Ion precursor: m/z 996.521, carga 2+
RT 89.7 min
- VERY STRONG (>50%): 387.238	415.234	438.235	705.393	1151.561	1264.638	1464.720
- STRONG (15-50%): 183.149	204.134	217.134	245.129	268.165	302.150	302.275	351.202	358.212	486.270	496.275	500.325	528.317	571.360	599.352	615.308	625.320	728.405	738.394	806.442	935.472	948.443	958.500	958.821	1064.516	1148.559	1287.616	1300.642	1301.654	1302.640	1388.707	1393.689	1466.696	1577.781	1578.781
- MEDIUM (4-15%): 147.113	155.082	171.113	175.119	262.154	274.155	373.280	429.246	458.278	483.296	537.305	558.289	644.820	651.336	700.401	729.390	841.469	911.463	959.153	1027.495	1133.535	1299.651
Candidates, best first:
1) IGPFLAELSEETPAVSFGK (99%)
Modified residues: none; Elemental formula: C92H142N20O29; Cleavages seen: 16 of 18; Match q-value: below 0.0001; Taxon: Ectocarpus siliculosus; Observed mass: 1991.027 Da
Fragment annotation: y1 at 147.11, int. GP at 155.08, b2 at 171.11, y2 at 204.13, int. PF-CO at 217.13, int. PF at 245.13, b3 at 268.17, int. GPF at 302.15, y3 at 351.20, int. PFL at 358.21, a4 at 387.24, b4 at 415.23, int. PFLA at 429.25, y4 at 438.24, a5 at 500.33, b5 at 528.32, y5 at 537.31, int. PFLAE at 558.29, a6 at 571.36, b6 at 599.35, a7 at 700.40, y7 at 705.39, b7 at 728.41, y8 at 806.44, b8 at 841.47, y17++ at 911.46, y9 at 935.47, y10 at 1064.52, y11-H2O at 1133.54, y11 at 1151.56, y12 at 1264.64, y13 at 1393.69, y14 at 1464.72, y15 at 1577.78, y15 isotope at 1578.78

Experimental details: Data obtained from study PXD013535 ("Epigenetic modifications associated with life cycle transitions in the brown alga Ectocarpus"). Taxonomy: Ectocarpus siliculosus. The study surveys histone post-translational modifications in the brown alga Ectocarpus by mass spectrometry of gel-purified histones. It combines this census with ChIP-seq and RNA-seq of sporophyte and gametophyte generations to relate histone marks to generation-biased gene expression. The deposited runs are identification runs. Recorded for this sample: strain: Ec32; material: histones from isolated nuclei; extract: acid-extracted histones, SDS-PAGE gel band, protease digest. The protease here was trypsin. Spectra from Q Exactive HF-X, fragmentation method HCD.